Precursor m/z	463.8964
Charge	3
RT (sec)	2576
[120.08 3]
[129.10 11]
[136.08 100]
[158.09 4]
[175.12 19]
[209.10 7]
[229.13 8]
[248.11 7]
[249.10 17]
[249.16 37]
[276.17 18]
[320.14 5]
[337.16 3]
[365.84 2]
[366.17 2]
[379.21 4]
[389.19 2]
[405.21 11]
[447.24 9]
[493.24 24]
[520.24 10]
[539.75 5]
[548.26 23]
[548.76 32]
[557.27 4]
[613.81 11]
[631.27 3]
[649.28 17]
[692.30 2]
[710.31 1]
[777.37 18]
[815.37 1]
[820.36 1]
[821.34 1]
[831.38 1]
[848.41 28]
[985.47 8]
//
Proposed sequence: YIQHAKEDETR
P(correct): 99%
Other candidates: n/a
Error: -0.8 ppm | Cleavages seen: 10 of 10 | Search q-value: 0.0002 | Taxon: Homo sapiens | Precursor neutral mass: 1388.667 Da
Peak labels: 136.08 immonium Y, 158.09 y1-NH3+, 175.12 y1+, 209.10 internal HA, 249.16 a2+, 276.17 y2+, 337.16 internal QHA, 379.21 internal IQH, 389.19 y6++, 405.21 b3+, 493.24 b8++, 520.24 y4+, 548.26 y9-H2O++, 548.76 b9-H2O++, 557.27 y9++, 613.81 y10++, 631.27 y5-H2O+, 649.28 y5+, 777.37 y6+, 831.38 y7-NH3+, 848.41 y7+, 985.47 b8+

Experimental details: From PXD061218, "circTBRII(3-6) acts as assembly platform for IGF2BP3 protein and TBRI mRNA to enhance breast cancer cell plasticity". Organism of origin: Homo sapiens. Conditions of this sample: strain: MDA-MB-231; material: cell lysate; extract: RNA pull-down with biotinylated antisense probe, on-bead tryptic digest. Proteins were subjected to digestion with trypsin. The mass spectrometer used was Orbitrap Exploris 480, with HCD as the fragmentation method.